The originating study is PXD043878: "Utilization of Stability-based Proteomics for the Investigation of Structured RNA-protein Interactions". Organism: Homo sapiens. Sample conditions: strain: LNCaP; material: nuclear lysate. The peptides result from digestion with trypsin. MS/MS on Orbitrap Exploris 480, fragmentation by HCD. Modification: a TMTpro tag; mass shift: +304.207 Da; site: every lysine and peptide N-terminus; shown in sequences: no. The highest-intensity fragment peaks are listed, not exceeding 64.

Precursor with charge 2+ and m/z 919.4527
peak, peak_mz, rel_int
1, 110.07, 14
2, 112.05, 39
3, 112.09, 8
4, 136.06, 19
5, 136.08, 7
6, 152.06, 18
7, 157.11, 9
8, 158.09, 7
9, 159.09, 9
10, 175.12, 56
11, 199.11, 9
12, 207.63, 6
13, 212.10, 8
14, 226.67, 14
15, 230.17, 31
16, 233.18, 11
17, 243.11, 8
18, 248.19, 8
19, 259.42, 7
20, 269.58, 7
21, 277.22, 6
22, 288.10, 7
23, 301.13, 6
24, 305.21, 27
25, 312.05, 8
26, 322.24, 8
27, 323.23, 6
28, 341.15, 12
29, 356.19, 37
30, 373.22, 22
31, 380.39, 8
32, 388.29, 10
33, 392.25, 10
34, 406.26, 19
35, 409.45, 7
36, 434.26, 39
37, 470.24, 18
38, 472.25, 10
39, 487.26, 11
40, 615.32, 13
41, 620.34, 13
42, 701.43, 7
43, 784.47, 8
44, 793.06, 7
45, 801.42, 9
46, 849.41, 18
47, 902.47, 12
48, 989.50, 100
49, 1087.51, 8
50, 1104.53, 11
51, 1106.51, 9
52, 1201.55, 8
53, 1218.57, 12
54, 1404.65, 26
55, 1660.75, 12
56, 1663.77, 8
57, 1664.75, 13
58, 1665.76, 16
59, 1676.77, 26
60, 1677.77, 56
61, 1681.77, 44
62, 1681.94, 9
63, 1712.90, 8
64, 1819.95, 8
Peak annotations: 989.50 = y9 | 175.12 = y1 | 434.26 = b1 | 356.19 = y3-NH3 | 305.21 = whole tag | 1404.65 = y12 | 373.22 = y3 | 406.26 = a1 | 849.41 = b4 | 470.24 = y4-NH3 | 615.32 = y5 | 620.34 = b2 | 902.47 = y8 | 1218.57 = y11 | 1104.53 = y10 | 487.26 = y4 | 199.11 = int. PT | 801.42 = y7 | 159.09 = W immonium | 157.11 = y1-H2O | 1106.51 = b7-H2O | 1087.51 = y10-NH3 | 112.09 = R-NH3 immonium | 212.10 = int. NP | 1201.55 = y11-NH3 | 243.11 = int. QN | 158.09 = y1-NH3 | 301.13 = int. WN
Peptide call: EWNDSTSVQNPTR
Certainty: almost certain, 99%
Modified residues: only the fixed ones; Monoisotopic mass: 1836.8927 Da; Precursor error: -1.0 ppm; Explained intensity: 52%; Backbone bonds with an ion: 10 of 12; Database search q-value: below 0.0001; Stretches of unproven order: S7-V8, P11-T12